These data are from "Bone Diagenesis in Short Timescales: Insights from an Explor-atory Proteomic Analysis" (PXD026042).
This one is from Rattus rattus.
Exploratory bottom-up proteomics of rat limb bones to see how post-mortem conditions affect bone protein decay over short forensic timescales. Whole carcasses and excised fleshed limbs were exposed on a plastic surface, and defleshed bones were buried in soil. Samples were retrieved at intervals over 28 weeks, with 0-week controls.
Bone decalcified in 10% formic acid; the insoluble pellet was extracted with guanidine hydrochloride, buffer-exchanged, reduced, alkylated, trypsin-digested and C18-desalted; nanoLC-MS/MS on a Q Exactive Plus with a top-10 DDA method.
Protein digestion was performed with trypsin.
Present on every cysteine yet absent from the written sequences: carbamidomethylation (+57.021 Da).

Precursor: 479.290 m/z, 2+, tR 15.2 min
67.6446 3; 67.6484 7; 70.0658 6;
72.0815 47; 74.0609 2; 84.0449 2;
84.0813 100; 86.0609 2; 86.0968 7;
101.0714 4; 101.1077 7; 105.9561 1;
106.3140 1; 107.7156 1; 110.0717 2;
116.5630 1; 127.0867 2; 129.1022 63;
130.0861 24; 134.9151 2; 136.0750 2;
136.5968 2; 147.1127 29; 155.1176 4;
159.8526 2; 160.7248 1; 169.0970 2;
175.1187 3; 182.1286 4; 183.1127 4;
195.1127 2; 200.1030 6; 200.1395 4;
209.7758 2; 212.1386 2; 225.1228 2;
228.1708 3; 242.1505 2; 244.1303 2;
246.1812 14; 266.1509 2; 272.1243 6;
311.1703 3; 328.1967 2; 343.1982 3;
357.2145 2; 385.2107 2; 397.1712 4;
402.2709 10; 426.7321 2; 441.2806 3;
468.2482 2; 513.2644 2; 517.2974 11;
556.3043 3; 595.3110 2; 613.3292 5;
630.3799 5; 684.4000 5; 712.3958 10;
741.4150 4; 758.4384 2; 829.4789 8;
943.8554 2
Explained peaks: 84.0813 [imm(K-NH3)] | 129.1022 [y1-H2O] | 72.0815 [imm(V)] | 147.1127 [y1] | 130.0861 [y1-NH3] | 246.1812 [y2] | 517.2974 [y5] | 402.2709 [y4] | 712.3958 [b7] | 829.4789 [y8] | 101.1077 [a1] | 86.0968 [imm(L/I)] | 200.1030 [int AQ] | 272.1243 [int N(deam)GV] | 630.3799 [y6] | 613.3292 [b6] | 684.4000 [a7] | 200.1395 [b2] | 101.0714 [imm(Q)] | 182.1286 [b2-H2O] | 741.4150 [y7-NH3] | 183.1127 [b2-NH3] | 311.1703 [b3-NH3] | 441.2806 [b4] | 556.3043 [b5] | 228.1708 [y2-H2O] | 385.2107 [int LN(deam)GV] | 758.4384 [y7] | 242.1505 [int QL] | 328.1967 [b3] | 84.0449 [imm(Q-NH3)] | 212.1386 [b4-H2O++]
Match: KAQLN(deam)GVVK
Probability correct: 0.99
Modifications: deamidation on N5; Molecular formula: C42H76N12O13; Calculated monoisotopic mass: 956.5655 Da; Explained intensity: 85%; Bond coverage: 8 of 8; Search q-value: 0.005; Order not fixed by the main ion series: none